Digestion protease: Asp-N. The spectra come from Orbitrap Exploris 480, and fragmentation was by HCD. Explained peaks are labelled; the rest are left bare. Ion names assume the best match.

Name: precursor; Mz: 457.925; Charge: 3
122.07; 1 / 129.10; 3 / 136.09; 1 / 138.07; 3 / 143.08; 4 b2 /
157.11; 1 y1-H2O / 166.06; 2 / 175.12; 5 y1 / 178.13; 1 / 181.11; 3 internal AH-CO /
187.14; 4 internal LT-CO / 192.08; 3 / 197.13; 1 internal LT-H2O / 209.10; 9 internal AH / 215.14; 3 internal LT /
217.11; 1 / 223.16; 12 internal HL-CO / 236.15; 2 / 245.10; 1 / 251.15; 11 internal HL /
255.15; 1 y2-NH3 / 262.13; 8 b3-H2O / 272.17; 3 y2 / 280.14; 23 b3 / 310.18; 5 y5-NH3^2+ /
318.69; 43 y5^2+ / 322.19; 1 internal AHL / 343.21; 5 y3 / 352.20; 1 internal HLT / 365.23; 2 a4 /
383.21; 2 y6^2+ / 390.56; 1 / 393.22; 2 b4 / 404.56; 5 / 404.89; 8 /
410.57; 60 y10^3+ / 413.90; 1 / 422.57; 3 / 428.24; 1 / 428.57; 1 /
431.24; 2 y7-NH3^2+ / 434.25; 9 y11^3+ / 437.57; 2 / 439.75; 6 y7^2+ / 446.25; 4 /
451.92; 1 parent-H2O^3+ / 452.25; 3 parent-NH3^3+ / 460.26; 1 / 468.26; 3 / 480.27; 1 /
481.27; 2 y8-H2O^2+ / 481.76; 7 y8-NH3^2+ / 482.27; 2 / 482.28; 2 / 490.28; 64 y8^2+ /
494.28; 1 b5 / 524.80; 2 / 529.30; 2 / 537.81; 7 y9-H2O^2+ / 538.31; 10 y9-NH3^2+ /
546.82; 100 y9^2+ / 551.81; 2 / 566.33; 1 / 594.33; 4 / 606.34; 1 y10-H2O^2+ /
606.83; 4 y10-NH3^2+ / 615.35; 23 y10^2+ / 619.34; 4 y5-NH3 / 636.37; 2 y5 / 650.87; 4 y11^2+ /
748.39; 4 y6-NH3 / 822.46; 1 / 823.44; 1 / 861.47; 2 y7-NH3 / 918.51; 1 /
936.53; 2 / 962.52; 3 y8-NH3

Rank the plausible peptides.
1. AAHLTLEHRAPR (prob. 99%)